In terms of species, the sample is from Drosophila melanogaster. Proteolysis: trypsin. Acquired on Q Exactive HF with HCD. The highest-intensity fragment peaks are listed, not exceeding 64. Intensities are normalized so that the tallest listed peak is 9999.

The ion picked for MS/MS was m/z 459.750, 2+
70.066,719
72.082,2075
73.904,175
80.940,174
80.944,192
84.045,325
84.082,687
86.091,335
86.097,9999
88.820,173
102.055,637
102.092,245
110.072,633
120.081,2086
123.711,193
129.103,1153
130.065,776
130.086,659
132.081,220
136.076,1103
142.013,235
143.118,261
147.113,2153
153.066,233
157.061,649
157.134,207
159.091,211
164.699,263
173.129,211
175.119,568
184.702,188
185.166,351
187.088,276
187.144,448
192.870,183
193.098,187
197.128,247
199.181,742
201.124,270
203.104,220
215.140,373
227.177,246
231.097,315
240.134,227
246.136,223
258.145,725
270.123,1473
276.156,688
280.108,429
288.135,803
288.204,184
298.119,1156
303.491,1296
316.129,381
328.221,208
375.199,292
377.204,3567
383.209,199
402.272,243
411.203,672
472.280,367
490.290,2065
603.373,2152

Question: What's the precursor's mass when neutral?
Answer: Applying (m/z − 1.00728) × 2 yields 917.485 Da.

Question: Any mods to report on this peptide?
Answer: No, none.

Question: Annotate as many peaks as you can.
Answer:
* 86.10 = imm. L/I
* 377.20 = y3
* 147.11 = y1
* 603.37 = y5
* 490.29 = y4
* 298.12 = b2-H2O
* 129.10 = y1-H2O
* 288.14 = a2
* 199.18 = int LI-CO
* 258.15 = y2-H2O
* 276.16 = y2
* 84.08 = imm. K-NH3
* 411.20 = b3-H2O
* 130.09 = y1-NH3
* 102.06 = a1
* 187.14 = int IT-CO
* 316.13 = b2
* 215.14 = int IT
* 472.28 = y4-H2O
* 84.05 = imm. E-H2O
* 231.10 = int TE
* 197.13 = int IT-H2O
* 227.18 = int LI
* 203.10 = int TE-CO
* 159.09 = imm. W
* 328.22 = int LIT

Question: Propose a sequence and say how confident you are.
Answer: EWLITEK
Match probability: 0.99

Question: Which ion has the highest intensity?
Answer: m/z 86.097 is identified as imm. L/I, representing the immonium ion of leucine or isoleucine.

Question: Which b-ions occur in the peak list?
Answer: b2.

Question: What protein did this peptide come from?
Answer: Reticulocalbin-3 (CG9112, Q7K1W8), residues 251 to 257.

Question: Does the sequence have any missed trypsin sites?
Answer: Count: 0.